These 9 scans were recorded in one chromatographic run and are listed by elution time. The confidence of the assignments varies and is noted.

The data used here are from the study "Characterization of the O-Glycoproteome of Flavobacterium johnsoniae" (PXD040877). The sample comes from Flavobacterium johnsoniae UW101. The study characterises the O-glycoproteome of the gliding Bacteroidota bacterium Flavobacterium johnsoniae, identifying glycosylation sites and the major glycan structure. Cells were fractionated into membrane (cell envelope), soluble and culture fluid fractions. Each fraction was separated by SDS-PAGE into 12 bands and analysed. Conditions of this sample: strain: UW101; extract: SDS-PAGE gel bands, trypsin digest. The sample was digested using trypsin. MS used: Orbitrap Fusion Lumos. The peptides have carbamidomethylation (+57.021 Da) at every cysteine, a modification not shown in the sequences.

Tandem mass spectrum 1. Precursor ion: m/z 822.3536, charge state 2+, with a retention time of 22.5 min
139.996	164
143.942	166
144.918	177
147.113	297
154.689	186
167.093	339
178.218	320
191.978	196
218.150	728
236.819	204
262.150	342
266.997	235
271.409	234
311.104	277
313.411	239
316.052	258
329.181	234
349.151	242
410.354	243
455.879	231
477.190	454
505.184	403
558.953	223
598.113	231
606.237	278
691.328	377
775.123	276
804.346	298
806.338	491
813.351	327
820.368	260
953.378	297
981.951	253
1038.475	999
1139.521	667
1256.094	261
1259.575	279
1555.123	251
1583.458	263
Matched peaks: 147.113 y1 +K, 218.150 y2 +A, 691.328 y6, 820.368 y7 +E, 1038.475 y9 +FA, 1139.521 y10 +T, 311.104 b2 +FM(+31.99), 505.184 b4 +GH, 606.237 b5 +T, 953.378 b8 +FAE, 477.190 b8^2, 329.181 y3-18, 1259.575 y11-17, 806.338 b7-18, 813.351 p-18^2
Candidates:
1) FM(+31.99)GHTFAETQDEAK | 90%
Formula: C70H102N18O26S
Precursor neutral mass: 1642.693 Da
Stretches of unproven order: F1-M2, G3-H4, F6-A7, T9-E12

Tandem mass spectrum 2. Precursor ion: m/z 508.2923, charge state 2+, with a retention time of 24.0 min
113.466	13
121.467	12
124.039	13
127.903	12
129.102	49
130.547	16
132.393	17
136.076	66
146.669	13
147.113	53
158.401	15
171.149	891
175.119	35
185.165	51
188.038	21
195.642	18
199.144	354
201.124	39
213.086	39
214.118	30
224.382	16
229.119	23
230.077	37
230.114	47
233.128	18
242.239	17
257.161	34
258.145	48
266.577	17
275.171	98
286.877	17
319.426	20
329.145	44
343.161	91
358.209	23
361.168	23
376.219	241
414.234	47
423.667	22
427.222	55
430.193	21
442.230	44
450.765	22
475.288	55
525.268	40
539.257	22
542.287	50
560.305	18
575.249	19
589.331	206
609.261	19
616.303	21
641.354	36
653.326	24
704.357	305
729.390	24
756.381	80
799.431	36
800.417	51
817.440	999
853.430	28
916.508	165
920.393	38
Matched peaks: 147.113 y1 +K, 275.171 y2 +Q, 376.219 y3 +T, 475.288 y4 +V, 589.331 y5 +N, 704.357 y6 +D, 817.440 y7 +L, 916.508 y8 +V, 199.144 b2 +VV, 129.102 y1-18, 257.161 y2-18, 258.145 y2-17, 358.209 y3-18, 799.431 y7-18, 800.417 y7-17, 171.149 a2, 201.124 internal VT, 214.118 internal NV, 229.119 internal LD, 230.077 internal DN, 230.114 internal TQ, 329.145 internal DNV, 343.161 internal LDN, 430.193 internal DNVT, 442.230 internal VLDN
Candidates:
1) VVLDNVTQK | 99%
Formula: C44H78N12O15
Precursor neutral mass: 1014.570 Da
Peptide ends: one end was not made by the enzyme
Stretches of unproven order: none

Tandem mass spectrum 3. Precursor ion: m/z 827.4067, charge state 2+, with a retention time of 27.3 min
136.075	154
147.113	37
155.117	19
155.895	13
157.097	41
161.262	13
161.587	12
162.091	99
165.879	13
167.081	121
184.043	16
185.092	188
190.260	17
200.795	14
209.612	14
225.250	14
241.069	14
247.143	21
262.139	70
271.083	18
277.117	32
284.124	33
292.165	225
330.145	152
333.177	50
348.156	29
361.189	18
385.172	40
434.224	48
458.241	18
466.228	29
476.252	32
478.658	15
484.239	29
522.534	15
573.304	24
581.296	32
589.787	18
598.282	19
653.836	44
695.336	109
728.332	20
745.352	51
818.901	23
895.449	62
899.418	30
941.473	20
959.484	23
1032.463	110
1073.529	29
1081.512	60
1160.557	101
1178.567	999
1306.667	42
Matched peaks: 147.113 y1 +K, 262.139 y2 +D, 333.177 y3 +A, 434.224 y4 +T, 581.296 y5 +F, 695.336 y6 +N, 895.449 y8 +TV, 1081.512 y10 +GE, 1178.567 y11 +P, 589.787 y11^2, 1306.667 y12 +K, 653.836 y12^2, 185.092 b2 +(+26.02)-AS, 348.156 b3 +Y, 476.252 b4 +K, 573.304 b5 +P, 959.484 b9, 1073.529 b10 +N, 1160.557 y11-18, 167.081 b2-18, 330.145 b3-18, 458.241 b4-18, 941.473 b9-18, 745.352 b14-18^2, 157.097 a2, 818.901 p-17^2, 284.124 internal PGE, 292.165 internal YK, 361.189 internal VNF, 385.172 internal PGET, 484.239 internal PGETV, 598.282 internal PGETVN, 136.075 Y immonium
Candidates:
1) (+26.02)-ASYKPGETVNFTADK | 80%
Precursor neutral mass: 1652.799 Da

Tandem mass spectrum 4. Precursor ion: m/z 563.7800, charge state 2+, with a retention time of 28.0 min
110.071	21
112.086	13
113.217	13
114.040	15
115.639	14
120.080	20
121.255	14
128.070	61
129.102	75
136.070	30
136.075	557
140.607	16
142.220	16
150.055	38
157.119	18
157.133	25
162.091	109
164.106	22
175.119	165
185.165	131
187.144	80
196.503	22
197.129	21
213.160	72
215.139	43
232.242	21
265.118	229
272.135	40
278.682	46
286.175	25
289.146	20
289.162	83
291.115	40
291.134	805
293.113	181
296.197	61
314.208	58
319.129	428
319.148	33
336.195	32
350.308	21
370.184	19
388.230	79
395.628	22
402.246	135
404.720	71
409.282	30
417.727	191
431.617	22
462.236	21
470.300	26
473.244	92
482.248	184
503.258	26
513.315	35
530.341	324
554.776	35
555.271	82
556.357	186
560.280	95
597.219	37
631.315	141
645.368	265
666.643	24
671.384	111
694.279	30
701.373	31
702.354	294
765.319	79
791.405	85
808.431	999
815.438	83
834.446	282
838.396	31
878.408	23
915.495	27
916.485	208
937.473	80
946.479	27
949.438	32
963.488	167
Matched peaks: none made
Candidates: none found
Precursor neutral mass: 1125.545 Da

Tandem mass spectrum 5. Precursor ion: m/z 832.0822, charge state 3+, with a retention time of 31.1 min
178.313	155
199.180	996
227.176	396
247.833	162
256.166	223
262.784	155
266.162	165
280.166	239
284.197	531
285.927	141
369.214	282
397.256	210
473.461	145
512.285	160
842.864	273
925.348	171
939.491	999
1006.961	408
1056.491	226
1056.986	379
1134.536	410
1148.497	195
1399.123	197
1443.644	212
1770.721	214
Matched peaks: 397.256 y3 +IHK, 512.285 y4 +D, 939.491 y8, 842.864 y14^2, 1006.961 y17^2 +SQI, 1056.491 y18^2 +V, 1134.536 y20^2 +GV, 227.176 b2 +II, 284.197 b3 +G, 266.162 y2-18, 199.180 a2, 256.166 internal GVV, 1056.986 y18^2 iso1
Candidates:
1) IIGVVSQINE(+14.02)EDEDPSKDDIHK | 10%
2) IIGVVSQINEE(+14.02)DEDPSKDDIHK | 10%
3) IIGVVSQINEEDE(+14.02)DPSKDDIHK | 10%
Same sequence; the site is what is uncertain.
Precursor neutral mass: 2493.225 Da

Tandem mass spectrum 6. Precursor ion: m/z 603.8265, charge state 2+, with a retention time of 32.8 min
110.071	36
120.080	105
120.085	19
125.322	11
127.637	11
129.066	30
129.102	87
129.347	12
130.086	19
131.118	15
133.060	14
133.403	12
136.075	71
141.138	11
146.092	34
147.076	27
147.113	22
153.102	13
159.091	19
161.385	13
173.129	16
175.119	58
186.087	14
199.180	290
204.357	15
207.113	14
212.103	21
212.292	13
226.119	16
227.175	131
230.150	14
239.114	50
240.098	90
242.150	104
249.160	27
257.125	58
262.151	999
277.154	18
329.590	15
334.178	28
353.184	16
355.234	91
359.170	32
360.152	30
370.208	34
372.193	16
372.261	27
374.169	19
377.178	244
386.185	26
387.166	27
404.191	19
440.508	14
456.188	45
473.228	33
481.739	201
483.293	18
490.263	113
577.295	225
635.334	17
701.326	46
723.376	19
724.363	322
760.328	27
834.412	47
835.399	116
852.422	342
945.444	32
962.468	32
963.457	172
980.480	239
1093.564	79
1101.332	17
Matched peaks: 175.119 y1 +R, 262.151 y2 +S, 377.178 y3 +N(+0.98), 490.263 y4 +I, 577.295 y5 +S, 724.363 y6 +F, 852.422 y7 +Q, 980.480 y8 +Q, 1093.564 y9 +L, 227.175 b2 +IL, 355.234 b3 +Q, 483.293 b4 +Q, 359.170 y3-18, 360.152 y3-17, 834.412 y7-18, 835.399 y7-17, 962.468 y8-18, 963.457 y8-17, 481.739 y8-18^2, 199.180 a2, 242.150 internal LQ, 257.125 internal QQ, 370.208 internal LQQ, 404.191 internal QQF, 120.080 F immonium
Candidates:
1) ILQQFSIN(+0.98)SR | 99%
Formula: C53H87N15O17
Precursor neutral mass: 1205.638 Da
Stretches of unproven order: none

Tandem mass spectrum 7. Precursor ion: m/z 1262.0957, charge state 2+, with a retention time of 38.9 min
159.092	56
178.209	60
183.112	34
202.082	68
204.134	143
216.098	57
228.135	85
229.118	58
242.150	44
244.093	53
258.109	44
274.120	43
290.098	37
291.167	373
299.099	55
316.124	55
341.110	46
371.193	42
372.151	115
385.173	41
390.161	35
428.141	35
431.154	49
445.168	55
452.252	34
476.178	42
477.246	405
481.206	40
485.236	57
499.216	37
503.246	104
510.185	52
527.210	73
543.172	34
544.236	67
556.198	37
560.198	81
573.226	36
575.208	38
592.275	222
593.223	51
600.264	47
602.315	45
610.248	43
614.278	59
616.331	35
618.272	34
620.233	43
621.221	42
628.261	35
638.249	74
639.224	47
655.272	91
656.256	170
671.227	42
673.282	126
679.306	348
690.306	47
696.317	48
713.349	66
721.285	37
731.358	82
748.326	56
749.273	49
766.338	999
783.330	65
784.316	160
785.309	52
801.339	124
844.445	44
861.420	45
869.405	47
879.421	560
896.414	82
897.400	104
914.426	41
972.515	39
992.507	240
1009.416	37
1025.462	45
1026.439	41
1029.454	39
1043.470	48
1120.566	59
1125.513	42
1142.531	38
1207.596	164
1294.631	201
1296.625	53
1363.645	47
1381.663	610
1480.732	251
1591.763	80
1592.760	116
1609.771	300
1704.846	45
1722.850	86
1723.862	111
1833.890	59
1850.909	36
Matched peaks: 204.134 y2 +GK, 291.167 y3 +S, 477.246 y4 +W, 592.275 y5 +D, 679.306 y6 +S, 766.338 y7 +S, 879.421 y8 +I, 992.507 y9 +I, 1120.566 y10 +Q, 1207.596 y11 +S, 1294.631 y12 +S, 1381.663 y13 +S, 1480.732 y14 +V, 1609.771 y15 +E, 1722.850 y16 +I, 1850.909 y17 +Q, 229.118 b2 +LN(+0.98), 544.236 b5 +SNN, 673.282 b6 +E, 801.339 b7 +Q, 914.426 b8 +I, 1043.470 b9 +E, 1142.531 b10 +V, 748.326 y7-18, 861.420 y8-18, 1363.645 y13-18, 1591.763 y15-18, 1592.760 y15-17, 1704.846 y16-18, 1833.890 y17-17, 527.210 b5-17, 655.272 b6-18, 656.256 b6-17, 783.330 b7-18, 784.316 b7-17, 896.414 b8-18, 897.400 b8-17, 1025.462 b9-18, 1026.439 b9-17, 1125.513 b10-17, 202.082 internal SN, 216.098 internal SQ, 242.150 internal QI, 244.093 internal NE, 258.109 internal EQ, 274.120 internal WS, 290.098 internal SSD, 316.124 internal SNN, 371.193 internal EQI, 372.151 internal NEQ, 390.161 internal SSSQ, 431.154 internal N(+0.98)SNN, 445.168 internal SNNE, 476.178 internal SSDW, 485.236 internal NEQI, 159.092 W immonium, 1723.862 y16 iso1
Candidates:
1) LN(+0.98)SNNEQIEVSSSQIISSDWSGK | 55%
2) LNSN(+0.98)NEQIEVSSSQIISSDWSGK | 25%
3) LNSNN(+0.98)EQIEVSSSQIISSDWSGK | 15%
Same sequence; the site is what is uncertain.
Precursor neutral mass: 2522.177 Da

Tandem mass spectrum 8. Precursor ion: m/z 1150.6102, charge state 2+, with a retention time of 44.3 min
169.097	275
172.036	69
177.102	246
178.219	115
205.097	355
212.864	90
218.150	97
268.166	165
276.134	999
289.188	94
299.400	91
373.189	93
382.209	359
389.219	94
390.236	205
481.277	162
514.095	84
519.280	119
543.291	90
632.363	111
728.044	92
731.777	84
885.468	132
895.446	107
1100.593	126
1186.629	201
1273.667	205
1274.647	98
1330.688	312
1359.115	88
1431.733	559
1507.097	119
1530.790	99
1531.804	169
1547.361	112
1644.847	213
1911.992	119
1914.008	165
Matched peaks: 218.150 y2 +AK, 289.188 y3 +A, 390.236 y4 +T, 519.280 y5 +E, 632.363 y6 +L, 885.468 y9 +N(-17.03)GV, 1186.629 y12 +STI, 1273.667 y13 +S, 1330.688 y14 +G, 1431.733 y15 +T, 1530.790 y16 +V, 1644.847 y17 +N, 1911.992 y20 +PAV, 205.097 b2 +GF, 276.134 b3 +A, 389.219 b4 +L, 177.102 a2, 169.097 internal PA, 268.166 internal PAV, 382.209 internal PAVN, 481.277 internal PAVNV, 1531.804 y16 iso1
Candidates:
1) GFALPAVNVTGSSTIN(-17.03)GVLETAAK | 70%
Precursor neutral mass: 2299.206 Da

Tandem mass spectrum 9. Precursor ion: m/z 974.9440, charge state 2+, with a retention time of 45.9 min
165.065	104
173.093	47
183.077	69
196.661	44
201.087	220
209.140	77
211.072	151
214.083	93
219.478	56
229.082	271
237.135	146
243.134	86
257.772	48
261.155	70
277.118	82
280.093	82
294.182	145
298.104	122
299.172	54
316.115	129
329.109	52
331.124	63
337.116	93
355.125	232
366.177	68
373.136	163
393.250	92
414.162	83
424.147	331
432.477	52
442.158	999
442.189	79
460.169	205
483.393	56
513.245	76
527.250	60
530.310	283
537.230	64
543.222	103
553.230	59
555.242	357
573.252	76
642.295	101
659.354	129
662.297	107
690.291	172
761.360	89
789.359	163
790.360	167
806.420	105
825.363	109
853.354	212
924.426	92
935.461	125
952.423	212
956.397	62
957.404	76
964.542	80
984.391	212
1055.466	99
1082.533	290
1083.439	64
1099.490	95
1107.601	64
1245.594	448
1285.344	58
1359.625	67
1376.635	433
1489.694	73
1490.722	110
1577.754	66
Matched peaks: 294.182 y2 +FK, 393.250 y3 +V, 530.310 y4 +H, 659.354 y5 +E, 806.420 y6 +F, 935.461 y7 +E, 1082.533 y8 +F, 1245.594 y9 +Y, 1376.635 y10 +M, 229.082 b2 +(+42.01)-AD, 316.115 b3 +S, 373.136 b4 +G, 460.169 b5 +S, 573.252 b6 +I, 211.072 b2-18, 298.104 b3-18, 355.125 b4-18, 442.158 b5-18, 555.242 b6-18, 201.087 a2, 209.140 internal HV-28, 237.135 internal HV, 277.118 internal FE, 366.177 internal EHV, 513.245 internal FEHV, 543.222 internal EFEH, 553.230 internal FEFE
Candidates:
1) (+42.01)-ADSGSIMYFEFEHVFK | 90%
Formula: C91H125N19O27S
Precursor neutral mass: 1947.873 Da
Stretches of unproven order: A1-D2, F15-K16